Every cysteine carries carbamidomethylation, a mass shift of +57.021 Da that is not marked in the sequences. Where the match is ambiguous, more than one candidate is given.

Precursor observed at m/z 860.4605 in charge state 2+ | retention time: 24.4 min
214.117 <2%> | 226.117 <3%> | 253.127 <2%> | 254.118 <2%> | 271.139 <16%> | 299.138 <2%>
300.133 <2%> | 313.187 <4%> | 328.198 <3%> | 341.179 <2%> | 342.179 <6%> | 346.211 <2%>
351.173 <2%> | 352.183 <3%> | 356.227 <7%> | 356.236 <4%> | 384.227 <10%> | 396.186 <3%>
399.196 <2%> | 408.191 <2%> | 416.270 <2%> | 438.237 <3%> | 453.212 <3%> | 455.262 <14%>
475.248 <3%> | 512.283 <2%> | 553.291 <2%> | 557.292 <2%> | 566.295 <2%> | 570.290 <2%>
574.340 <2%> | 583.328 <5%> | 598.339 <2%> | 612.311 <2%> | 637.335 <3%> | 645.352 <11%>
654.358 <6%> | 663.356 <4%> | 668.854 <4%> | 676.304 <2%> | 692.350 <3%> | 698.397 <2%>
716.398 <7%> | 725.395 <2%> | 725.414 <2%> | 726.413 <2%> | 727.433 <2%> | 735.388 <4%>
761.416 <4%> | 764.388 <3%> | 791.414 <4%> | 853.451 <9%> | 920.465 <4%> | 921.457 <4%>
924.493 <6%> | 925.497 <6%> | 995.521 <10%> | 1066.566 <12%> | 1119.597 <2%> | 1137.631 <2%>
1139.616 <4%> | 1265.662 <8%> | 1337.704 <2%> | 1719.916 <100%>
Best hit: AQAIAQAAAAHAAVEQAK
Match probability: 0.99
Calculated monoisotopic mass: 1718.9064 Da
Precursor mass error: +0.0 ppm
Intensity explained: 74%
Bond coverage: 12 of 17
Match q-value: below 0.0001
Protein: Multidrug resistance protein A, efflux pump (CCNA_03830, A0A0H3CCL9)
Protein positions: 192-209
Assignments: 253.127: b3-H2O | 254.118: b3-NH3 | 271.139: b3 | 313.187: QAI internal | 328.198: y3-H2O | 342.179: AQAA internal | 346.211: y3 | 356.227: a4 | 384.227: b4 | 438.237: b5-NH3 | 455.262: b5 | 475.248: y4 | 557.292: y5-NH3 | 566.295: b6-NH3 | 583.328: b6 | 637.335: b7-NH3 | 645.352: y6 | 654.358: b7 | 668.854: y14++ | 716.398: y7 | 725.395: b8 | 853.451: y8 | 924.493: y9 | 925.497: y9 M+1 | 995.521: y10 | 1066.566: y11 | 1119.597: y12-H2O | 1265.662: y13 | 1719.916: precursor

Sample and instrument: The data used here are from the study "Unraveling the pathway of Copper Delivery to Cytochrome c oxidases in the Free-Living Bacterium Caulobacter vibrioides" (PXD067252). Sample organism: Caulobacter vibrioides NA1000. The sample: strain: NA1000; material: whole cells. The sample was digested using trypsin. Instrument = timsTOF Pro.